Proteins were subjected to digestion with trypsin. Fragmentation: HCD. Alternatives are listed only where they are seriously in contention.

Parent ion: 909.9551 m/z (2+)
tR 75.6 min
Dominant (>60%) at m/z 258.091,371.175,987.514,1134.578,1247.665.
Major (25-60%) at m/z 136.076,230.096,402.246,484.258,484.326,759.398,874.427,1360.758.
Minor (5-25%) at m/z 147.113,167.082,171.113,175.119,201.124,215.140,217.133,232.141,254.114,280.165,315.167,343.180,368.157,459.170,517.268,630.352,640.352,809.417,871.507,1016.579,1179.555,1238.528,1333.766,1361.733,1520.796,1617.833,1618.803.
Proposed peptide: NSPC[+57.0215]ILFIDEIDAVGR
How sure: 99%
Next best: none found
Modified residues: carbamidomethylation on C4 | Formula: C79H127N21O26S | Backbone bonds with an ion: 13 of 15 | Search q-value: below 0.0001 | Observed mass: 1817.896 Da | Order not fixed by the main ion series: N1-S2, A13-V14
Ions assigned:
171.113  AV internal
175.119  y1
230.096  PC[+57.0215]-CO internal
232.141  y2
258.091  PC[+57.0215] internal
371.175  PC[+57.0215]I internal
402.246  y4
459.170  b4
484.258  PC[+57.0215]IL internal
517.268  y5
630.352  y6
759.398  y7
809.417  y14(2+)
874.427  y8
987.514  y9
1134.578  y10
1247.665  y11
1360.758  y12
1520.796  y13
1617.833  y14